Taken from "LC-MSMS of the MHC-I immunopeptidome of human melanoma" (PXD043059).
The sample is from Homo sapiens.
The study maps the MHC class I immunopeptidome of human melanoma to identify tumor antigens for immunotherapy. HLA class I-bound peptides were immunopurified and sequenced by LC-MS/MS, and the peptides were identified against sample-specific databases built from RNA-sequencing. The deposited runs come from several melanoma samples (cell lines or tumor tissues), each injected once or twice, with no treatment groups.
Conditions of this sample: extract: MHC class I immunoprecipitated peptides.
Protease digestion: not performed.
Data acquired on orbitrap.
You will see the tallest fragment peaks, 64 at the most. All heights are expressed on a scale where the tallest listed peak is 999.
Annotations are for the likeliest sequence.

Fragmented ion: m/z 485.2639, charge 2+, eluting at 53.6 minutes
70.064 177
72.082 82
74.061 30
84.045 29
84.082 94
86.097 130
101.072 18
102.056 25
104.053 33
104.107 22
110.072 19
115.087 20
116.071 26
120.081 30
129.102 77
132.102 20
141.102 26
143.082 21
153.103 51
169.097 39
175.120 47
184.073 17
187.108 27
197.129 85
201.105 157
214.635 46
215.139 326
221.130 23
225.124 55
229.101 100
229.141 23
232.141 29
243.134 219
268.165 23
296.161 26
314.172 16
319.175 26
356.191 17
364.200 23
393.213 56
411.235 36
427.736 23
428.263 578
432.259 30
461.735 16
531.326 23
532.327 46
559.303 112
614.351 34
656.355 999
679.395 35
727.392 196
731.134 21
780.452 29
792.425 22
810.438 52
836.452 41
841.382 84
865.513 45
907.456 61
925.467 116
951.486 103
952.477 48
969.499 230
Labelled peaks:
m/z 70.064: P immonium
m/z 72.082: V immonium
m/z 84.045: E-H2O immonium
m/z 86.097: L/I immonium
m/z 102.056: a1
m/z 104.053: M immonium
m/z 141.102: internal-AP-CO
m/z 169.097: internal-AP
m/z 175.120: y1
m/z 197.129: internal-PV
m/z 201.105: internal-PM-CO
m/z 214.635: y4^2
m/z 215.139: a2
m/z 225.124: b2-H2O
m/z 229.101: internal-PM
m/z 232.141: y2
m/z 243.134: b2
m/z 296.161: b3-H2O
m/z 314.172: b3
m/z 364.200: y7^2
m/z 393.213: b4-H2O
m/z 411.235: y4-NH3
m/z 428.263: y4
m/z 559.303: y5
m/z 656.355: y6
m/z 727.392: y7
Sequence: ELAPMPVGR
Confidence in the match: confident
Mods: none
Formula: C42H72N12O12S
Precursor mass error: +2.0 ppm
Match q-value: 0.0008
Observed mass: 968.513 Da
Stretches of unproven order: E1-L2, P6-V7